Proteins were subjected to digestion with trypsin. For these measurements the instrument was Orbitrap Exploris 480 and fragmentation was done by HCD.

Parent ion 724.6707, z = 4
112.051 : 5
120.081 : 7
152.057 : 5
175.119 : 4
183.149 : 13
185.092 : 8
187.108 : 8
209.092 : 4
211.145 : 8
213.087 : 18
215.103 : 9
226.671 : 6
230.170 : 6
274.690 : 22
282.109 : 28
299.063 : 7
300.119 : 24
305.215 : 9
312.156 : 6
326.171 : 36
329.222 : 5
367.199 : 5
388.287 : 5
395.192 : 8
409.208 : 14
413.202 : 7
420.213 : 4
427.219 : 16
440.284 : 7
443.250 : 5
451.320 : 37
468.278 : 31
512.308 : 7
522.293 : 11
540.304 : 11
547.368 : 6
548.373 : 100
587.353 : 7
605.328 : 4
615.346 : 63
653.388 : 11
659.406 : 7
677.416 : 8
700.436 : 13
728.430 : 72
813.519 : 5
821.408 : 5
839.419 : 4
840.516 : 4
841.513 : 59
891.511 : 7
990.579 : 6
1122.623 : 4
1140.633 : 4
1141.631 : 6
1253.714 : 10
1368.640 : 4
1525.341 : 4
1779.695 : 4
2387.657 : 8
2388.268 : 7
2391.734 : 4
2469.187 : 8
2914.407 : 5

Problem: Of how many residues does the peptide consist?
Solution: Its length is 20 residues.

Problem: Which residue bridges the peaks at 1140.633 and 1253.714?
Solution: The residue matching the gap of 113.081 is leucine or isoleucine (L/I), residue mass 113.084.

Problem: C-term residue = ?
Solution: Lysine (K)

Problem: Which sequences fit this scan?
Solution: [TMTpro]-YFILPDSLPLDTLLVDVEPK[TMTpro]
Posterior probability: 0.99

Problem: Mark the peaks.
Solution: y1 at 451.320, y2 at 548.373, y2++ at 274.690, y3 at 677.416, y5 at 891.511, y6 at 990.579, y9++ at 659.406, b1 at 468.278, b2 at 615.346, b3 at 728.430, b4 at 841.513, b7 at 1140.633, b8 at 1253.714, b7-H2O at 1122.623, a1 at 440.284, a2 at 587.353, a3 at 700.436, a4 at 813.519, internal LP-CO at 183.149, internal PD-CO at 185.092, internal VD-CO at 187.108, internal LP at 211.145, internal PD at 213.087, internal VD at 215.103, internal PDS-H2O at 282.109, internal PDS at 300.119, internal LPD at 326.171, internal LPDS at 413.202, internal PLDT at 427.219, internal LDTL at 443.250, internal PLDTL at 540.304, internal PLDTLL at 653.388, immonium F at 120.081, tag ion at 305.215

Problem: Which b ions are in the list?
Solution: b1, b2, b3, b4, b7 and b8.

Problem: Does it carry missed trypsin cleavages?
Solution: No.